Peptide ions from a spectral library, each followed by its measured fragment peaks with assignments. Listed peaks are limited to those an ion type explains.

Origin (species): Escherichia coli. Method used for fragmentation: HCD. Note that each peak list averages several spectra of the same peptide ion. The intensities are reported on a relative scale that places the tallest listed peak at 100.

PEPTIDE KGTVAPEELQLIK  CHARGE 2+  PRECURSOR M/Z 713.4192
101.072 / 14% "immonium Q"
129.103 / 100% "y1-H2O"
130.087 / 20% "y1-NH3"
147.114 / 45% "y1"
186.125 / 21% "b2"
260.199 / 21% "y2"
439.268 / 13% "b5-H2O"
457.281 / 22% "b5"
812.418 / 18% "b8"
969.569 / 56% "y8"
1040.610 / 28% "y9"
1053.563 / 23% "b10"
1166.649 / 19% "b11"
1297.748 / 15% "y12"
Estimated probability: 0.99

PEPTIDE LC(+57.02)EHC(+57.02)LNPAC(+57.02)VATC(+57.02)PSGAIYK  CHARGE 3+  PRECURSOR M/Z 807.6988
169.097 / 15% "int PA"
212.103 / 5% "int NP"
224.103 / 6% "int PSG-H2O"
232.111 / 18% "int C(+57.02)V-CO"
242.113 / 7% "int PSG"
260.106 / 12% "int C(+57.02)V"
262.086 / 8% "int TC(+57.02)"
274.122 / 6% "b2"
310.176 / 21% "y2"
313.151 / 28% "int PSGA"
329.127 / 20% "int PAC(+57.02)"
423.260 / 11% "y3"
426.235 / 19% "int PSGAI"
428.197 / 5% "int PAC(+57.02)V"
448.221 / 8% "y8^2"
455.682 / 5% "b7-NH3^2"
464.194 / 26% "b7^2"
512.229 / 5% "a4"
512.721 / 22% "b8^2"
525.225 / 8% "int HC(+57.02)LN"
539.727 / 6% "b9-NH3^2"
540.224 / 12% "b4"
548.239 / 22% "b9^2"
551.319 / 10% "y5"
589.298 / 8% "int PSGAIY"
628.254 / 22% "b10^2"
638.351 / 7% "y6"
677.789 / 7% "b11^2"
700.254 / 15% "b5"
735.403 / 95% "y7"
813.338 / 18% "b6"
895.434 / 33% "y8"
899.386 / 8% "a7"
910.356 / 10% "b7-NH3"
927.381 / 100% "b7"
996.483 / 53% "y9"
1049.507 / 11% "y10-H2O"
1067.517 / 56% "y10"
1095.471 / 30% "b9"
1166.587 / 18% "y11"
1255.500 / 10% "b10"
1326.615 / 23% "y12"
Estimated probability: 0.99